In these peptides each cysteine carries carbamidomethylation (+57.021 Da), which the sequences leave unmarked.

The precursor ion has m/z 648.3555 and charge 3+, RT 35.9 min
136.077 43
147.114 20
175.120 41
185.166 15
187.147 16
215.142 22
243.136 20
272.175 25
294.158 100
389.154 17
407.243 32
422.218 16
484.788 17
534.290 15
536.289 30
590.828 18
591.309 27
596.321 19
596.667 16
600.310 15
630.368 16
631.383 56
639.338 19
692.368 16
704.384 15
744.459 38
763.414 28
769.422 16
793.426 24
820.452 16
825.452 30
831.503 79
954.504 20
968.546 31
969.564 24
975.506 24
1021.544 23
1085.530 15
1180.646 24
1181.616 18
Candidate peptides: {"K[Formyl]HLEINPDHSIIETLR": "moderate", "[Formyl]-KHLEINPDHSIIETLR": "very low"}
Protein: Heat shock protein HSP 90-alpha (HSP90AA1, P07900)
Position in protein: 632-647
Species: Homo sapiens
Neutral mass: 1942.045 Da
Peaks accounted for (best match): 175.120 -> y1, 187.147 -> int(TL-CO), 215.142 -> int(TL), 243.136 -> int(LE), 294.158 -> b2, 407.243 -> b3, 422.218 -> b7-NH3++, 484.788 -> y8++, 536.289 -> b4, 590.828 -> y10++, 596.321 -> y15+++, 600.310 -> b10++, 631.383 -> y5, 639.338 -> y11-NH3++, 704.384 -> y12++, 744.459 -> y6, 763.414 -> b6, 825.452 -> y14++, 831.503 -> y7, 968.546 -> y8, 975.506 -> b8, 1180.646 -> y10

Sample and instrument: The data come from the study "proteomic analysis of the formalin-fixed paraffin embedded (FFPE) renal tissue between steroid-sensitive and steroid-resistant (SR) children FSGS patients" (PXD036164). organism=Homo sapiens. Conditions of this sample: material: kidney biopsy, formalin-fixed paraffin-embedded; clinical group: focal segmental glomerulosclerosis (children). The digestion used trypsin. For these measurements the instrument was Q Exactive HF and fragmentation was done by HCD.